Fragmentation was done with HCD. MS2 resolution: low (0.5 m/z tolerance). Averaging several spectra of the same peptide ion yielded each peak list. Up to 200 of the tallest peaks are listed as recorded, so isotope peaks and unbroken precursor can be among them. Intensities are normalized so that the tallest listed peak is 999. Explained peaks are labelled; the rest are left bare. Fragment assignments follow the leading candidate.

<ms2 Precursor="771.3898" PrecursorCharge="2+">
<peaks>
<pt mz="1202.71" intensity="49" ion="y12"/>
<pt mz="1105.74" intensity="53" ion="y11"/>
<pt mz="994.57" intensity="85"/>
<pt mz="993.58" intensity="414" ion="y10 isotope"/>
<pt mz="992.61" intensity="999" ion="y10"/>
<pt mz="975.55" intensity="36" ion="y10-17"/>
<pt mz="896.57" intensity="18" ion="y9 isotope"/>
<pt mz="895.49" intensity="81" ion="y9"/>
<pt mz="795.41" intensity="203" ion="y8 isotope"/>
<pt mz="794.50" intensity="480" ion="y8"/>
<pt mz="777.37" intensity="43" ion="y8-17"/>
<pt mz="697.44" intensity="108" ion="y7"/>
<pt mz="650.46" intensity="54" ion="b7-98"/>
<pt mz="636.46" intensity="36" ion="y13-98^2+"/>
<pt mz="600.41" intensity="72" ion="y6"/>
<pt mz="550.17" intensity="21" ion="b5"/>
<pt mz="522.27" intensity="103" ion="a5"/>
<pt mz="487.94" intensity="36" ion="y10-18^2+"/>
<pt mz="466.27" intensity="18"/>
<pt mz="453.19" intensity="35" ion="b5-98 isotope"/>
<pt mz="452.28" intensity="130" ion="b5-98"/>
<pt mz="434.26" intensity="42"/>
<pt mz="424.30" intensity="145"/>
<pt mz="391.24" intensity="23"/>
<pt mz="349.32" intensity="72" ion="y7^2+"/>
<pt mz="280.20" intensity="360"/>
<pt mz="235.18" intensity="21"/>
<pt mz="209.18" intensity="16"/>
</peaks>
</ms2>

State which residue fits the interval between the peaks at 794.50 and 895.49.
The step is 100.99; threonine (T) has residue mass 101.05 and matches it.

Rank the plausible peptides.
TAS[Phospho]PLPTPPPGSIAR
Reliability: strong, 95%
Other possibilities: T[Phospho]ASPLPTPPPGSIAR [very weak, 5%]
Localization is not certain.

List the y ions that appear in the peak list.
y6, y7, y8, y9, y10, y11 and y12.

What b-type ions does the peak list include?
b5.